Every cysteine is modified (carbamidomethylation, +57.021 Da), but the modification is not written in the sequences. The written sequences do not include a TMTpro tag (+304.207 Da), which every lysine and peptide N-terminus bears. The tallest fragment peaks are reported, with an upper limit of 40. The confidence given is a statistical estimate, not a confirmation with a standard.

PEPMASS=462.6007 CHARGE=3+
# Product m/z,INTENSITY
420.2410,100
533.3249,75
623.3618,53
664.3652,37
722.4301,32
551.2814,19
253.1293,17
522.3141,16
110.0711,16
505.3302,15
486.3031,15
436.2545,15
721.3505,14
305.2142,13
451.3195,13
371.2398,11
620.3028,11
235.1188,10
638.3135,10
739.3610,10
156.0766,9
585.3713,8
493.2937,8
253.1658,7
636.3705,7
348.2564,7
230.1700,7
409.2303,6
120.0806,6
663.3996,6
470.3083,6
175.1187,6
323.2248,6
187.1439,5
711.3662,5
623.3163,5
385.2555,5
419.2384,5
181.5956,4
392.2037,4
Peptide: DIMVTIRPH (confidence 0.99)
Error: -1.4 ppm
Bond coverage: 8 of 8
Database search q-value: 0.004
Protein's organism: Mus musculus
Peptide ends: one end was not made by the enzyme
Order taken from the database: none
Ion assignments: {"H immonium": 110.0711, "y1": 156.0766, "y2-H2O": 235.1188, "y2": 253.1293, "whole tag": 305.2142, "int. TIR": 371.2398, "y3-NH3": 392.2037, "y3": 409.2303, "b1": 420.2410, "int. VTIR": 470.3083, "a2": 505.3302, "y4": 522.3141, "b2": 533.3249, "y5": 623.3618, "a3": 636.3705, "b3": 664.3652, "y6": 722.4301}

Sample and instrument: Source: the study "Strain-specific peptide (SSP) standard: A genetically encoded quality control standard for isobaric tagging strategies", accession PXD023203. organism=Mus musculus. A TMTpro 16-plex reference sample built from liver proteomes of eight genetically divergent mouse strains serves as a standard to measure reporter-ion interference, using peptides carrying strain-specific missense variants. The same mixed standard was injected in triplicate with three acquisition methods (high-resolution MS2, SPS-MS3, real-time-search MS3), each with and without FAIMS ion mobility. The sample: material: liver; mixed channels: liver from 8 mouse strains (129S1/SvImJ, A/J, C57BL/6J, CAST/EiJ, NOD/ShiLtJ, NZO/HlLtJ, PWK/PhJ, WSB/EiJ). Cleavage enzyme: trypsin. Recorded with HCD fragmentation (instrument: Orbitrap Eclipse).